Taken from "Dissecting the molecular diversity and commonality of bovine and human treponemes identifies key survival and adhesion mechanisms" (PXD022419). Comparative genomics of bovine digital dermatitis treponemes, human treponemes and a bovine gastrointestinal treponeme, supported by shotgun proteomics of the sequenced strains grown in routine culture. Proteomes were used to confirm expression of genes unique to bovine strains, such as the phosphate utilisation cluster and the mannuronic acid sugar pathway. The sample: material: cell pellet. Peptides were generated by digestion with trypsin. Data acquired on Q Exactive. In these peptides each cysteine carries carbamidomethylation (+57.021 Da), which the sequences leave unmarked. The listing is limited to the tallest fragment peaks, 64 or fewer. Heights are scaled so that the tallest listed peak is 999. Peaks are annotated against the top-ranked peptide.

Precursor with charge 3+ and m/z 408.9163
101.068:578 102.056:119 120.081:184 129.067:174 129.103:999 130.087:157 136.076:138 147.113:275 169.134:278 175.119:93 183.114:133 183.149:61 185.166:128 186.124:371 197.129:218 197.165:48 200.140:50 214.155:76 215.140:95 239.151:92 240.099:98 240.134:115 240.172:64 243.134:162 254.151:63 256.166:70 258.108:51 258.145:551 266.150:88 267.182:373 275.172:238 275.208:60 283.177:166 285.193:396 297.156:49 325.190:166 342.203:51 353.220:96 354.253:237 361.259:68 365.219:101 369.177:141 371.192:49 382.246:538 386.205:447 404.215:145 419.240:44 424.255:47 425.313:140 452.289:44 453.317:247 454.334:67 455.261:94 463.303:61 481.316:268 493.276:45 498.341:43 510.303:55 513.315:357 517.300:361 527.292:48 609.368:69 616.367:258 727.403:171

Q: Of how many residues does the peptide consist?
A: Number of residues: 11.

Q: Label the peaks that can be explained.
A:
147.113 → y1+ +K
275.172 → y2+ +Q
404.215 → y3+ +E
517.300 → y4+ +L
616.367 → y5+ +V
186.124 → b2+ +GK
285.193 → b3+ +V
382.246 → b4+ +P
481.316 → b5+ +V
609.368 → b6+ +Q
129.103 → y1-H2O+
130.087 → y1-NH3+
258.145 → y2-NH3+
386.205 → y3-H2O+
727.403 → y6-NH3+
267.182 → b3-H2O+
365.219 → b4-NH3+
183.114 → b4-NH3++
463.303 → b5-H2O+
354.253 → a4+
453.317 → a5+
169.134 → internal-VP-CO
197.129 → internal-VP
215.140 → internal-LE-CO
240.099 → internal-EQ-H2O
243.134 → internal-LE
258.108 → internal-EQ
325.190 → internal-PVQ
342.203 → internal-VLE
371.192 → internal-LEQ
424.255 → internal-VPVQ
102.056 → immonium E

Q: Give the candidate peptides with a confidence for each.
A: GKVPVQVLEQK - very high

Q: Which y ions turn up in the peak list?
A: y1, y2, y3, y4 and y5.

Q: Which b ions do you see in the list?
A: b2, b3, b4, b5 and b6.

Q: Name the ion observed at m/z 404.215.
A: m/z 404.215, ion y3+, the last 3 residues (EQK), charge 1+.